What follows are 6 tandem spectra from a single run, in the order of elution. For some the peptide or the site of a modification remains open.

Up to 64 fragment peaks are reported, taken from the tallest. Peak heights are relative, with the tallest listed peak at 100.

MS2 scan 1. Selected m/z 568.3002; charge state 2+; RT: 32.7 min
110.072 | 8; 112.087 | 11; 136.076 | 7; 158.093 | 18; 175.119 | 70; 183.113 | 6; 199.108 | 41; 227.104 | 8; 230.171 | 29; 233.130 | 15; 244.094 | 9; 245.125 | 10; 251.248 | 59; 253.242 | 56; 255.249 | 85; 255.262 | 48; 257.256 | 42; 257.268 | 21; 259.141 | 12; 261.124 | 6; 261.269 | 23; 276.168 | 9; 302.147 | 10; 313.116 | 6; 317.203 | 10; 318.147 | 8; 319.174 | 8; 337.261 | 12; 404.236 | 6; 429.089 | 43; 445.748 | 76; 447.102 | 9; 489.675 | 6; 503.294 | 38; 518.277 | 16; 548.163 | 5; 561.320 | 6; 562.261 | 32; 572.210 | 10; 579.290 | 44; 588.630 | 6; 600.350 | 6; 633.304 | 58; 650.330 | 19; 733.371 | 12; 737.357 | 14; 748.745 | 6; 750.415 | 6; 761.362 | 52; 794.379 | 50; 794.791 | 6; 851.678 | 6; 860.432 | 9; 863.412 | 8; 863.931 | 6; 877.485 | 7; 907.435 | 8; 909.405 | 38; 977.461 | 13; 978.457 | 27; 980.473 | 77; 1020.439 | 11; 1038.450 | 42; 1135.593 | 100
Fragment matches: y1 +R 175.119, y2 +T 276.168, y4 +QV 503.294, b1 +(tmt)-S 317.203, b2 +S 404.236, b3 +N 518.277, b4 +D 633.304, b5 +Q 761.362, b6 +V 860.432, y1-17 158.093, y2-17 259.141, a5 733.371, precursor 1135.593, immonium R-17 112.087, whole tag 230.171
Candidate: (tmt)-SSNDQVTR
Posterior probability: 90%
Theoretical neutral mass: 1134.5832 Da
Protein match: Nucleoprotein TPR (A0A3Q2D7V1)
Observed mass: 1134.586 Da

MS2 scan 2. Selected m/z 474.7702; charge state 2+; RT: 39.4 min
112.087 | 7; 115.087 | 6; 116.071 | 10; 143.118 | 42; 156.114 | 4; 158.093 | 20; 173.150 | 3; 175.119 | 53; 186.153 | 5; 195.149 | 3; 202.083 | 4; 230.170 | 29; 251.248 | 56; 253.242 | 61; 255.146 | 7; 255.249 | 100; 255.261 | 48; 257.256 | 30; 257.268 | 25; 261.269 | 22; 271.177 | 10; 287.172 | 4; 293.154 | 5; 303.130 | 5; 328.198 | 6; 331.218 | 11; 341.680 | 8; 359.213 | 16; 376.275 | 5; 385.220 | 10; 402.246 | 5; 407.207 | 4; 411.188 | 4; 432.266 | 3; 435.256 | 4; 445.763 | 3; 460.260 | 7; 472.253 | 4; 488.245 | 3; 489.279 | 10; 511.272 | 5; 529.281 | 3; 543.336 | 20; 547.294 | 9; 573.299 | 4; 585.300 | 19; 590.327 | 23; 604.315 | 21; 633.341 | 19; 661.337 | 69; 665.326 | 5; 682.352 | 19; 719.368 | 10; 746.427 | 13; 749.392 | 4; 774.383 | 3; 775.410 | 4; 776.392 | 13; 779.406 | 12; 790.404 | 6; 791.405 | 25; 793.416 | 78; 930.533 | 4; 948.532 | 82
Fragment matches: y1 +R 175.119, y4 +GGL 402.246, y5 +S 489.279, y6 +T 590.327, b1 +(tmt)-E 359.213, b2 +T 460.260, b3 +S 547.294, b4 +G 604.315, b5 +G 661.337, y1-17 158.093, y2-17 271.177, y3-17 328.198, y4-17 385.220, y5-17 472.253, y6-17 573.299, b3-18 529.281, a1 331.218, a2 432.266, a5 633.341, precursor 948.532, int. SGG 202.083, int. TSGG 303.130, immonium R-17 112.087, whole tag 230.170
Candidate: (tmt)-ETSGGLR
Posterior probability: 95%
Theoretical neutral mass: 947.5239 Da
Observed mass: 947.526 Da

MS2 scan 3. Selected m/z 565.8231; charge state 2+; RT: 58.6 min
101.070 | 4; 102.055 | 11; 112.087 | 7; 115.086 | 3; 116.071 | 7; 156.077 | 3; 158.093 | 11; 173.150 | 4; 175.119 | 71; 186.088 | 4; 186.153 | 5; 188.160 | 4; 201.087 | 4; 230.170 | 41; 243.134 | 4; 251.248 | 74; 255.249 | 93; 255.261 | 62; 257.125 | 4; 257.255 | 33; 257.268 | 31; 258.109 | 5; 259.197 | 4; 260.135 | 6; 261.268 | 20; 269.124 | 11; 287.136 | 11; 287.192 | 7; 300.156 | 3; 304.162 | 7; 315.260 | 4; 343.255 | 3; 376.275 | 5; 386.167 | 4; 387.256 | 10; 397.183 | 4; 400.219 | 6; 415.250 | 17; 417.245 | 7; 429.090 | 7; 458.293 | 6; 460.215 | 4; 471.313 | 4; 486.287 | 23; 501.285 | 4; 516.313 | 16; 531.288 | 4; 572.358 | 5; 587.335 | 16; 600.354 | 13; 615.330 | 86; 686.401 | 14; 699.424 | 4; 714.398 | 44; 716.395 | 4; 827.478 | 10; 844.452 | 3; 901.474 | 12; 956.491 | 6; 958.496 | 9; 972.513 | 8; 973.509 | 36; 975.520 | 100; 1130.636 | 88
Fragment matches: y1 +R 175.119, y2 +E 304.162, y3 +L 417.245, y4 +V 516.313, y6 +AE 716.395, y7 +Q 844.452, b1 +(tmt)-G 287.192, b2 +Q 415.250, b3 +A 486.287, b4 +E 615.330, b5 +V 714.398, b6 +L 827.478, y1-17 158.093, y2-17 287.136, y3-17 400.219, a1 259.197, a2 387.256, a3 458.293, a4 587.335, a5 686.401, precursor 1130.636, int. AEV 300.156, immonium Q 101.070, immonium E 102.055, immonium R-17 112.087, whole tag 230.170
Candidate: (tmt)-GQAEVLER
Posterior probability: 95%
Theoretical neutral mass: 1129.6294 Da
Observed mass: 1129.632 Da

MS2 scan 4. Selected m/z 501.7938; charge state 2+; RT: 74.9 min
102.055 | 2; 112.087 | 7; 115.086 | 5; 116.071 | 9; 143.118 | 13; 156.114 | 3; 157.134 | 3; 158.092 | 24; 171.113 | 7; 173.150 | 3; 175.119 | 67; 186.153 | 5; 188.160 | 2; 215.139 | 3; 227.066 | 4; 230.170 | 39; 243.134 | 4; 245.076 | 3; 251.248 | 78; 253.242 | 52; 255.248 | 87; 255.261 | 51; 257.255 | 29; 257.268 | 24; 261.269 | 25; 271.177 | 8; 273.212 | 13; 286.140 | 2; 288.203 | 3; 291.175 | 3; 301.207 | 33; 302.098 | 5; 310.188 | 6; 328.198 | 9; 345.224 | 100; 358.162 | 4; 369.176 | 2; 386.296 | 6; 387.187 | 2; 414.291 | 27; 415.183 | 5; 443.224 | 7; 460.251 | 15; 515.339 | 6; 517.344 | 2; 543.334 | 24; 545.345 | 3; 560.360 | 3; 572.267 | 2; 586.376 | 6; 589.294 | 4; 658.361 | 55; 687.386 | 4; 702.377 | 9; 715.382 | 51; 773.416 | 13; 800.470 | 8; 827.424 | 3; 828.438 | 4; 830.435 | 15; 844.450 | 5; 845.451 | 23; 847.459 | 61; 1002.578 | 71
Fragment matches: y1 +R 175.119, y2 +L 288.203, y3 +G 345.224, y4 +D 460.251, y5 +E 589.294, y6 +L 702.377, b1 +(tmt)-A 301.207, b2 +L 414.291, b3 +E 543.334, b4 +D 658.361, b5 +G 715.382, y1-17 158.092, y2-17 271.177, y3-17 328.198, y4-17 443.224, y5-17 572.267, a1 273.212, a2 386.296, a3 515.339, a5 687.386, precursor 1002.578, int. DGL 286.140, int. EDG 302.098, int. LED 358.162, int. LEDG 415.183, immonium E 102.055, immonium R-17 112.087, whole tag 230.170
Candidate: (tmt)-ALEDGLR
Posterior probability: 95%
Theoretical neutral mass: 1001.5708 Da
Protein match: Pyruvate carboxylase (A0A3Q2FYH2)
Observed mass: 1001.573 Da

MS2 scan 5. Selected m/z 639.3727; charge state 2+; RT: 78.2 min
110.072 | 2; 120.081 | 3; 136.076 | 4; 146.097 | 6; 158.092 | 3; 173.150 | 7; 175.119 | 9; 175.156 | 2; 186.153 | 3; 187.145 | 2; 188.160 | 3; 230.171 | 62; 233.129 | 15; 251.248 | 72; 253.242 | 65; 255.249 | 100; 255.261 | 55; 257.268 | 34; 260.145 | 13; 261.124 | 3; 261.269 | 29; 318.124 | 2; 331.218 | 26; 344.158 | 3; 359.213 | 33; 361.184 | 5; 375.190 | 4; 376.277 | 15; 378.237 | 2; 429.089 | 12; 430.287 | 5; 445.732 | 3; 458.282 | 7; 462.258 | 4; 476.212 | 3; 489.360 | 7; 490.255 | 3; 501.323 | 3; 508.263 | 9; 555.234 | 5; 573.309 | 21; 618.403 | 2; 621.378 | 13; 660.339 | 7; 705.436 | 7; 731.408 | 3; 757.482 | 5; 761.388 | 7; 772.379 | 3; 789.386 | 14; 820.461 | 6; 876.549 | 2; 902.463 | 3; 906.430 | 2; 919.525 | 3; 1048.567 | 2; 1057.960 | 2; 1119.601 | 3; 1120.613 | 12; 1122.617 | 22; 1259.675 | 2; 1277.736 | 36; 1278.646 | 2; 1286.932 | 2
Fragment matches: y1 +K(tmt) 376.277, y2 +L 489.360, y3 +E 618.403, y4 +S 705.436, y5 +D 820.461, y6 +V 919.525, b1 +(tmt)-E 359.213, b2 +V 458.282, b3 +D 573.309, b4 +S 660.339, b5 +E 789.386, b6 +L 902.463, a1 331.218, a2 430.287, a5 761.388, precursor 1277.736, whole tag 230.171
Candidate: (tmt)-EVDSELK(tmt)
Posterior probability: 85%
Theoretical neutral mass: 1276.7280 Da
Protein match: Solute carrier family 35 member A1 (A0A3Q2DNV4)
Observed mass: 1276.731 Da

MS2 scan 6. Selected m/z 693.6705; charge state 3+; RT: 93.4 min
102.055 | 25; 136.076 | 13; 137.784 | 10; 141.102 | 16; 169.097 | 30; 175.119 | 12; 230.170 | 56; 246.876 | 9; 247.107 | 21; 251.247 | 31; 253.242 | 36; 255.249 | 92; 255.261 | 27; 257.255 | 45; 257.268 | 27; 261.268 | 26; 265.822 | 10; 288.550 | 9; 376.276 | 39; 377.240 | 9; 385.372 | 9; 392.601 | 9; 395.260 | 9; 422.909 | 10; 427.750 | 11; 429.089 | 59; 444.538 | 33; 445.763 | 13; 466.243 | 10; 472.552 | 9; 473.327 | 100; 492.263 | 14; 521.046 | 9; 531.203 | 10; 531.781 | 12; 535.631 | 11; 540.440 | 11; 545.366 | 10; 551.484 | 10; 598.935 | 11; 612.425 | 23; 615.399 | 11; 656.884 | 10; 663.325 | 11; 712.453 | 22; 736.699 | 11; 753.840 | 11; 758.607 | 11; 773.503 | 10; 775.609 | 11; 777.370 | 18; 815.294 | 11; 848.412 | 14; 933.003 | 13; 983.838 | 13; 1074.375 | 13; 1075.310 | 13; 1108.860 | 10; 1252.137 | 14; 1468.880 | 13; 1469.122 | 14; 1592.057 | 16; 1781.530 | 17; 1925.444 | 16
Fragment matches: y1 +K(tmt) 376.276, y2 +P 473.327, y4 +AA 615.399, y5 +P 712.453, b1 +(tmt)-F 377.240, b2 +D 492.263, immonium E 102.055, whole tag 230.170
Candidate: (tmt)-FDSDNEDDEAPAAPK(tmt)
Posterior probability: 80%
Observed mass: 2077.990 Da

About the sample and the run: Taxonomy: Cyprinodon variegatus. Sample conditions: run type: fraction series; material: liver; sex: male; TMT mix: 5 ethinyl estradiol 100 ng/L pools and 5 solvent control (DMSO) pools; time: 7 days exposure. The peptides result from digestion with trypsin. Acquisition was done on LTQ Orbitrap Elite.